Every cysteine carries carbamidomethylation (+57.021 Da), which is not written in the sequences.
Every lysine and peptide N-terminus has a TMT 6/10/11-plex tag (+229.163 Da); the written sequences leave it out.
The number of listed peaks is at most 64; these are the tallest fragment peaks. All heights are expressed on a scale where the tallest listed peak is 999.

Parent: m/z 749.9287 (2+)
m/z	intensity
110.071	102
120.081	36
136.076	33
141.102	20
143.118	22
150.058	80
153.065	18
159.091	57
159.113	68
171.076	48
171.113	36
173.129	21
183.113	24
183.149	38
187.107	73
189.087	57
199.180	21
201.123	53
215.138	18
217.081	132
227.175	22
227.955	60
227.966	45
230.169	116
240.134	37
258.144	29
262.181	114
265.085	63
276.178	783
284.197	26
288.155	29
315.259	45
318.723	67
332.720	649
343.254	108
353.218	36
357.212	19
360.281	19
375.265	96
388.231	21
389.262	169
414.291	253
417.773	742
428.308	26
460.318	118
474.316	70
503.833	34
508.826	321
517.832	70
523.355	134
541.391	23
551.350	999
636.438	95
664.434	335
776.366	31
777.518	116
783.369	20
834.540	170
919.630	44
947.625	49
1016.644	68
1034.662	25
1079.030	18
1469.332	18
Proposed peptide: IAHLLGLSVTDM
ID confidence: 99%
Modified residues: only the fixed ones; Mass error: +0.0 ppm; Intensity explained: 64%; Bond coverage: 10 of 11; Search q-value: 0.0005; Measured neutral mass: 1497.843 Da; Residues whose order the peaks leave open: V9-T10
Ions assigned:
- imm(H), 110.07
- int. LG-CO, 143.12
- y1+, 150.06
- int. SV-CO, 159.11
- int. LG, 171.11
- int. LS-CO, 173.13
- int. LS-H2O, 183.11
- int. SV, 187.11
- int. TD-CO, 189.09
- int. LL-CO, 199.18
- int. LS, 201.12
- int. TD, 217.08
- int. LL, 227.18
- cleaved tag, 230.17
- int. GLS-H2O, 240.13
- int. GLS, 258.14
- y2+, 265.09
- int. LLG, 284.20
- int. SVT, 288.16
- a1+, 315.26
- b1+, 343.25
- int. GLSV, 357.21
- b2+, 414.29
- b6++, 417.77
- b7++, 474.32
- b8-H2O++, 508.83
- b8++, 517.83
- a3+, 523.36
- b3+, 551.35
- a4+, 636.44
- b4+, 664.43
- b5+, 777.52
- b6+, 834.54
- a7+, 919.63
- b7+, 947.63
- b8-H2O+, 1016.64
- b8+, 1034.66

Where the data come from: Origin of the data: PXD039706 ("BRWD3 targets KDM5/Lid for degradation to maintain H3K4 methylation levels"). Origin (species): Drosophila melanogaster. 18-24 h embryos lysed in NP40 buffer; anti-HA magnetic bead IP; methanol/chloroform precipitation, trypsin digestion, TMT10plex labelling, pooled; MudPIT (C18/SCX) nanoLC-MS/MS with data-dependent HCD on Orbitrap. Experimental condition: material: embryos; time: 18-24 h after egg laying; extract: anti-HA immunoprecipitation; mixed conditions: BRWD3-HA IP and Oregon-R control IP, 3 replicates each. Protease: trypsin. Recorded with HCD fragmentation (instrument: Orbitrap Fusion).